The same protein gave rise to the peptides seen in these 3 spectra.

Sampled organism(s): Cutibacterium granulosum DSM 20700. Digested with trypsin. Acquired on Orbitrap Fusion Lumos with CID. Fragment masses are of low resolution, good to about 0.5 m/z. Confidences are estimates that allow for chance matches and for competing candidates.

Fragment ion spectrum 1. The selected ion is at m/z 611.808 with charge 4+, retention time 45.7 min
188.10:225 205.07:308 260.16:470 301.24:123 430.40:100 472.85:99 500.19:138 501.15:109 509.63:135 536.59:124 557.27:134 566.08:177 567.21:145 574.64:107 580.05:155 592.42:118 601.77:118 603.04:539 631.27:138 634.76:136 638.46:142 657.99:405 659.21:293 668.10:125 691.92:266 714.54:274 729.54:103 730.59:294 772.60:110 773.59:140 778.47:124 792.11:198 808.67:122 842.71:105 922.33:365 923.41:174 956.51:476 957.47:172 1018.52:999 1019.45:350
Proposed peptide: AGEDATFHSTLVGGALRGEEADIK
Conf.: high, 99%
Interpreted peaks: y3++ 188.10, y2+ 260.16, y5-H2O+ 557.27, b11++ 566.08, y11++ 580.05, y13++ 657.99, y14++ 714.54, y23+++ 792.11, y16++ 808.67, b17++ 842.71

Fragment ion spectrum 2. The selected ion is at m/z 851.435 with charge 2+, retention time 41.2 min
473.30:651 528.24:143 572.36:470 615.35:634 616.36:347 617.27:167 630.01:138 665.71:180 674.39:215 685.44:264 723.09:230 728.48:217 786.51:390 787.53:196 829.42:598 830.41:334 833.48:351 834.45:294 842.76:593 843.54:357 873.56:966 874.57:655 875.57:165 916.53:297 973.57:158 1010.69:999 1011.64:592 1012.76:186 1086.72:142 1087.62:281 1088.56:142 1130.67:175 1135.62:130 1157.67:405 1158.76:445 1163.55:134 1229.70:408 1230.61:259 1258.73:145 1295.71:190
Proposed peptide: AGEDATFHSTLVGGALR
Conf.: high, 99%
Interpreted peaks: y5+ 473.30, b6-NH3+ 528.24, y6+ 572.36, b12++ 615.35, y12++ 630.01, y13++ 665.71, b7-H2O+ 674.39, y7+ 685.44, y14++ 723.09, y8+ 786.51, y8+ isotope 787.53, b8+ 829.42, b8+ isotope 830.41, precursor-H2O++ 842.76, y9+ 873.56, y9+ isotope 874.57, b9+ 916.53, y10+ 1010.69, y10+ isotope 1011.64, b11+ 1130.67, y11+ 1157.67, b12+ 1229.70, b12+ isotope 1230.61, y12+ 1258.73

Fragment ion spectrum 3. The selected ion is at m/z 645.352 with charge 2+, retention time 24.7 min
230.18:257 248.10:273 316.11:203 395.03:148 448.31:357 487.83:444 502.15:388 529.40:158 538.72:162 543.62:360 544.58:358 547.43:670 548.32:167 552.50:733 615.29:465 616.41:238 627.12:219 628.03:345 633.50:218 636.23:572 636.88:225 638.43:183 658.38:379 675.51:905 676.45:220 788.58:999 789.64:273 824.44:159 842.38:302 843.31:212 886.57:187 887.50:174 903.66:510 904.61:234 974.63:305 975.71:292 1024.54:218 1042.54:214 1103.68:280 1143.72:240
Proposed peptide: GEEADIKVTVTK
Conf.: high, 99%
Interpreted peaks: y2-H2O+ 230.18, y2+ 248.10, b3+ 316.11, y7++ 395.03, y4+ 448.31, y9++ 487.83, b5+ 502.15, y5-H2O+ 529.40, y5+ 547.43, y5+ isotope 548.32, y10++ 552.50, b6+ 615.29, b6+ isotope 616.41, precursor-H2O++ 636.23, y6+ 675.51, y6+ isotope 676.45, y7+ 788.58, y7+ isotope 789.64, b8-H2O+ 824.44, b8+ 842.38, b8+ isotope 843.31, y8-NH3+ 886.57, y8+ 903.66, y8+ isotope 904.61, y9+ 974.63, b10-H2O+ 1024.54, b10+ 1042.54, y10+ 1103.68, b11+ 1143.72

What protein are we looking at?
Trigger factor (tig, U1FFQ4).

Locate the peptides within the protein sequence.
AGEDATFHSTLVGGALR (208-224), AGEDATFHSTLVGGALRGEEADIK (208-231), GEEADIKVTVTK (225-236).

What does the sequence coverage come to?
A total of 29 of 520 residues (6%).